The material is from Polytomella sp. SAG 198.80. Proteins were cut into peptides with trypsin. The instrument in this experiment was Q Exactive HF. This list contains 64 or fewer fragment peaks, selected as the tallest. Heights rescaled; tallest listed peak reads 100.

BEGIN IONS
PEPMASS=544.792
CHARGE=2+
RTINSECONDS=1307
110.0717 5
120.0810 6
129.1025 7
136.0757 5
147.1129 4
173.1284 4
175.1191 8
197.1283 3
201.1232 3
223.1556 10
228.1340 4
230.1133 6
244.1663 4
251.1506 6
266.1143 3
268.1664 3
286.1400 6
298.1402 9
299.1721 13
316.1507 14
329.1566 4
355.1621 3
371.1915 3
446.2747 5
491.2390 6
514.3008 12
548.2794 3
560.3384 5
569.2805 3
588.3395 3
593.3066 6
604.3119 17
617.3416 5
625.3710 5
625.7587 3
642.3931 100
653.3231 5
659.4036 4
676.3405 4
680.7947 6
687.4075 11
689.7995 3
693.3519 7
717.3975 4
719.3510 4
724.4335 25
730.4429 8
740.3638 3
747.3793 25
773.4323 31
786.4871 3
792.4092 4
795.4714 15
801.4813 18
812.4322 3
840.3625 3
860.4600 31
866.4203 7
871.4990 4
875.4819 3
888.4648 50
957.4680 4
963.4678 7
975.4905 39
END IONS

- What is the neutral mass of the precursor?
  The expression (m/z − 1.00728) × 2 evaluates to 1087.569 Da.

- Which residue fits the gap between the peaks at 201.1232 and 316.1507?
  That is a gap of 115.0275, so it matches aspartate (D) (residue mass 115.0269).

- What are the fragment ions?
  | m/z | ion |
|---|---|
| 175.1191 | y1 +R |
| 446.2747 | y4 +AIS |
| 642.3931 | y6 +PV |
| 773.4323 | y7 +M |
| 888.4648 | y8 +D |
| 975.4905 | y9 +S |
| 201.1232 | b2 +LS |
| 316.1507 | b3 +D |
| 625.3710 | y6-NH3 |
| 298.1402 | b3-H2O |
| 173.1284 | a2 |
| 197.1283 | int. PV |
| 268.1664 | int. PVA |

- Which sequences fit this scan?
  LSDMPVAISR, very high